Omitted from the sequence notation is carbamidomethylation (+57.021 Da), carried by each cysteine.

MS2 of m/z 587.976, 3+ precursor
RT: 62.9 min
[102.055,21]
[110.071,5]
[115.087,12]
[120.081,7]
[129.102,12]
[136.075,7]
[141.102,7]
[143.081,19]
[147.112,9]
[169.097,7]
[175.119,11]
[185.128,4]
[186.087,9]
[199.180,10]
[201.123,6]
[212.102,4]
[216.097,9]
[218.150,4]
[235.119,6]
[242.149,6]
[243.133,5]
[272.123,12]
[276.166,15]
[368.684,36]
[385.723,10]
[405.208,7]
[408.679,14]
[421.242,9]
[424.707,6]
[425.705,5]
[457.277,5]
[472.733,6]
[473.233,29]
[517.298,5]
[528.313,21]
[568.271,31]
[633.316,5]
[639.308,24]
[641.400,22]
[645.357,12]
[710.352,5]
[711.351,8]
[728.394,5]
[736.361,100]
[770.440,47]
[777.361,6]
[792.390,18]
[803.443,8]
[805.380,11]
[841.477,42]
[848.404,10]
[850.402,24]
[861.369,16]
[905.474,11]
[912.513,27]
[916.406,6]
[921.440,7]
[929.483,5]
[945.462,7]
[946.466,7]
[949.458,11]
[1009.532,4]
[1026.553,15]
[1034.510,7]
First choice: KGASIALEAANPAYETR, 99%
Mods: none | Elemental formula: C76H124N22O26 | Calculated mass: 1760.9057 Da | Backbone bonds with an ion: 12 of 16 | Neutral mass: 1760.906 Da | Order taken from the database: K1-I5
What each peak is: 175.119 y1 +R; 276.166 y2 +T; 405.208 y3 +E; 568.271 y4 +Y; 639.308 y5 +A; 736.361 y6 +P; 368.684 y6++; 850.402 y7 +N; 425.705 y7++; 921.440 y8 +A; 457.277 b5; 528.313 b6 +A; 641.400 b7 +L; 770.440 b8 +E; 385.723 b8++; 841.477 b9 +A; 421.242 b9++; 912.513 b10 +A; 1026.553 b11 +N; 169.097 b2-NH3; 120.081 b3-H2O++; 1009.532 b11-NH3; 185.128 int IA; 186.087 int AN; 201.123 int SI; 212.102 int NP; 216.097 int GAS; 243.133 int LE; 102.055 imm. E; 136.075 imm. Y
Another precursor seems to contribute: AAELM(ox)QADLAK [z=2] - 143.081 b2; 147.112 y1; 218.150 y2; 272.123 b3; 517.298 y5; 645.357 y6; 792.390 y7; 905.474 y8; 1034.510 y9

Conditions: The peptides come from proteins digested with trypsin. Data were collected with HCD fragmentation on Orbitrap Exploris 480.